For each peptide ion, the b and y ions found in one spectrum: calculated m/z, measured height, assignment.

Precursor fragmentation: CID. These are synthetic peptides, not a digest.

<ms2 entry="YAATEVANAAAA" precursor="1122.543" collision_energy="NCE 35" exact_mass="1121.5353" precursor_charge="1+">
<mz_array>488.246 587.315 635.304 706.341 716.357 817.405 820.384 888.442 891.421 962.458 1033.495</mz_array>
<intensity_array>2 2 3 6 1 2 13 3 45 85 100</intensity_array>
<ion>"y_6" "y_7" "b_6" "b_7" "y_8" "y_9" "b_8" "y_10" "b_9" "b_10" "b_11"</ion>
</ms2>

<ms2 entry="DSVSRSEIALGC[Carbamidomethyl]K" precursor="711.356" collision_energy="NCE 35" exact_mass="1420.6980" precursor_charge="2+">
<mz_array>307.143 331.189 364.165 473.235 477.249 517.277 545.268 548.286 560.793 610.327 632.300 653.843 661.370 761.342 790.413 874.427 877.445 945.464 1058.548 1115.569 1120.578 1275.600</mz_array>
<intensity_array>7 2 19 1 14 2 3 18 2 3 3 100 12 19 2 19 7 27 33 18 3 8</intensity_array>
<ion>"y_2" "y_6^2+" "y_3" "b_9^2+" "y_4" "y_9^2+" "b_5" "y_5" "y_10^2+" "y_11^2+" "b_6" "y_12^2+" "y_6" "b_7" "y_7" "b_8" "y_8" "b_9" "b_10" "b_11" "y_10" "b_12"</ion>
</ms2>

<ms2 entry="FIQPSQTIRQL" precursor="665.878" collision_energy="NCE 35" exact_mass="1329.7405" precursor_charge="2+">
<mz_array>260.160 261.160 389.218 416.262 471.772 529.346 536.301 573.303 600.330 630.393 701.362 758.452 802.409 845.484 915.493 942.537 1070.595 1071.595</mz_array>
<intensity_array>1 8 26 14 3 3 36 2 41 7 2 3 1 2 6 100 10 9</intensity_array>
<ion>"y_2" "b_2" "b_3" "y_3" "y_8^2+" "y_4" "b_9^2+" "b_5" "b_10^2+" "y_5" "b_6" "y_6" "b_7" "y_7" "b_8" "y_8" "y_9" "b_9"</ion>
</ms2>

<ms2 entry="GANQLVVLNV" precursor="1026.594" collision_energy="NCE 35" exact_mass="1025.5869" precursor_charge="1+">
<mz_array>371.167 484.251 543.350 583.320 656.434 682.388 784.493 795.472 898.536 909.515</mz_array>
<intensity_array>2 4 3 32 3 59 1 100 6 63</intensity_array>
<ion>"b_4" "b_5" "y_5" "b_6" "y_6" "b_7" "y_7" "b_8" "y_8" "b_9"</ion>
</ms2>

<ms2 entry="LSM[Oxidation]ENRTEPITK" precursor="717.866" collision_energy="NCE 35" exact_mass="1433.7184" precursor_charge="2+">
<mz_array>248.160 458.297 617.808 644.814 661.324 688.388 958.532 977.436 1187.573 1288.620</mz_array>
<intensity_array>19 75 12 12 6 6 6 100 50 19</intensity_array>
<ion>"y_2" "y_4" "y_10^2+" "b_11^2+" "y_11^2+" "y_6" "y_8" "b_8" "b_10" "b_11"</ion>
</ms2>

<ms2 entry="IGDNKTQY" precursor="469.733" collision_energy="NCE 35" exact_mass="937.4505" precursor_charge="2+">
<mz_array>171.113 182.081 286.140 310.140 315.166 379.196 384.680 400.183 411.187 413.190 528.278 539.282 629.325 653.325 757.384 768.352 825.374</mz_array>
<intensity_array>13 52 11 8 3 40 3 7 10 3 14 7 19 18 100 43 65</intensity_array>
<ion>"b_2" "y_1" "b_3" "y_2" "b_6^2+" "b_7^2+" "y_6^2+" "b_4" "y_3" "y_7^2+" "b_5" "y_4" "b_6" "y_5" "b_7" "y_6" "y_7"</ion>
</ms2>

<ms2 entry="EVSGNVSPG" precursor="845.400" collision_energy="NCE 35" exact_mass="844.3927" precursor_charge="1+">
<mz_array>260.124 316.150 487.215 530.257 586.283 617.289 673.315 770.368</mz_array>
<intensity_array>1 1 7 3 40 8 100 2</intensity_array>
<ion>"y_3" "b_3" "b_5" "y_6" "b_6" "y_7" "b_7" "b_8"</ion>
</ms2>

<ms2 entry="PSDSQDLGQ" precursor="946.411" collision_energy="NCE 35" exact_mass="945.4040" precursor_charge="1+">
<mz_array>300.119 317.182 387.151 432.209 515.210 560.267 630.237 647.299 743.321 762.326 800.342 849.358</mz_array>
<intensity_array>11 2 9 3 39 4 100 11 90 7 75 5</intensity_array>
<ion>"b_3" "y_3" "b_4" "y_4" "b_5" "y_5" "b_6" "y_6" "b_7" "y_7" "b_8" "y_8"</ion>
</ms2>

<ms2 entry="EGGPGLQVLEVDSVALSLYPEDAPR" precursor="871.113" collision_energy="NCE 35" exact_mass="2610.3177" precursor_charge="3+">
<mz_array>272.172 343.209 458.236 511.251 524.259 580.801 587.278 616.320 639.310 684.331 738.378 766.883 816.417 847.394 851.462 937.481 960.479 980.505 1047.510 1051.044 1079.573 1160.595 1194.600 1231.632 1281.632 1380.701 1451.738 1564.822 1928.001</mz_array>
<intensity_array>2 1 4 3 1 2 4 1 4 79 6 2 2 100 9 3 20 7 18 3 9 6 3 5 3 11 4 2 3</intensity_array>
<ion>"y_2" "y_3" "y_4" "b_6" "y_9^2+" "y_10^2+" "y_5" "y_11^2+" "b_7" "y_6" "b_8" "y_14^2+" "y_15^2+" "y_7" "b_9" "y_17^2+" "y_8" "b_10" "y_9" "y_19^2+" "b_11" "y_10" "b_12" "y_11" "b_13" "b_14" "b_15" "b_16" "b_19"</ion>
</ms2>